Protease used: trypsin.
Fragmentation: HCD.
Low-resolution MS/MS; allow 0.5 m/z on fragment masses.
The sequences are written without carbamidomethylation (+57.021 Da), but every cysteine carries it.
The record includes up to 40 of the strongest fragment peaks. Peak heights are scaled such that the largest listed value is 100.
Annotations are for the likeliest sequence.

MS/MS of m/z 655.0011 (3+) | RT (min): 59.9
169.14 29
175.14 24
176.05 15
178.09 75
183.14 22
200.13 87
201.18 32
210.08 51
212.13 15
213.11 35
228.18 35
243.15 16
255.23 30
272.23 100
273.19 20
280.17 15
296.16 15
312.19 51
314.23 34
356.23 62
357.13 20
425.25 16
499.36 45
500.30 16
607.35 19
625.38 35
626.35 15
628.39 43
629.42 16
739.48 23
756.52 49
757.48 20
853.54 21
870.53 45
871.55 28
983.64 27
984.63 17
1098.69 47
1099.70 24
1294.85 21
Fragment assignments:
175.14,y1+
200.13,a2+
228.18,b2+
255.23,y2-NH3+
272.23,y2+
356.23,b3+
357.13,b3+ 13C
499.36,y4+
500.30,y4+ 13C
628.39,y5+
629.42,y5+ 13C
739.48,y6-NH3+
756.52,y6+
757.48,y6+ 13C
853.54,y7-NH3+
870.53,y7+
871.55,y7+ 13C
983.64,y8+
984.63,y8+ 13C
1098.69,y9+
1099.70,y9+ 13C
1294.85,y11+
Hits:
1. NLQPDTPVDINQENIPR (confidence 99%)
Elemental formula: C83H135N25O30; Monoisotopic mass: 1961.9807 Da; Explained intensity: 61%; Backbone bonds with an ion: 11 of 16; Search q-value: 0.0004; Residues whose order the peaks leave open: N1-L2, P4-T6, P7-V8, N14-I15